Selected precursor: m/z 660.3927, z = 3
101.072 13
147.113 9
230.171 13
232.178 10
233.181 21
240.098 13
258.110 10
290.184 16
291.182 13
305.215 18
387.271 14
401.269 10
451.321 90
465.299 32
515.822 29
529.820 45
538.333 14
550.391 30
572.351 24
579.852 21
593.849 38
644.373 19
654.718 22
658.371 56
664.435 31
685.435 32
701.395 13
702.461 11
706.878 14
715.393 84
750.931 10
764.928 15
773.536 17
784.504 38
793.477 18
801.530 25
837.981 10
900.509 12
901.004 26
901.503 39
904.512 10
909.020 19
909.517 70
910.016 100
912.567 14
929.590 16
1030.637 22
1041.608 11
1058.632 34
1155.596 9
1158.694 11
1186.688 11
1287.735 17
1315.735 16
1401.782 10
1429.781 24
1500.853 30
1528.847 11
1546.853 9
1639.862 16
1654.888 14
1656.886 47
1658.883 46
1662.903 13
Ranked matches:
1. [+304.2071]-RQLVQEQENVK[+304.2071] (near certain)
Modifications: a TMTpro tag on the N-terminus and a TMTpro tag on K11
Chemical formula: C73[13C]14H149N21[15N]4O26
Calculated mass: 1978.1457 Da
Precursor mass error: +5.4 ppm
Intensity explained: 60%
From protein: Desmoplakin (Dsp, E9Q557)
Precursor neutral mass: 1978.156 Da
Order not fixed by the main ion series: R1-L3
Peak labels: 451.321: y1, 715.393: b9++, 658.371: b8++, 529.820: b6++, 593.849: b7++, 784.504: b4-NH3, 1058.632: b6, 465.299: b5++, 685.435: b3-NH3, 664.435: y3, 550.391: y2, 1500.853: y10-H2O, 801.530: b4, 1429.781: b9, 572.351: b2-NH3, 1030.637: a6, 654.718: p-NH3+++, 305.215: tag ion, 793.477: y4, 1287.735: a8, 773.536: a4, 1315.735: b8, 929.590: b5, 764.928: b10++, 706.878: b9-NH3++, 912.567: b5-NH3, 101.072: imm Q, 240.098: int(QE-H2O), 1528.847: b10, 1041.608: b6-NH3, 1158.694: a7, 1186.688: b7, 702.461: b3, 904.512: y5-NH3, 258.110: int(QE), 1401.782: a9, 750.931: y10-H2O++, 401.269: b4++

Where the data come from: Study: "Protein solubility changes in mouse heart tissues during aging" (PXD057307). Sample from Mus musculus. The sample: material: heart tissue; fraction: 31. Protein digestion was performed with trypsin. Spectra were acquired by HCD fragmentation; the instrument was Q Exactive HF.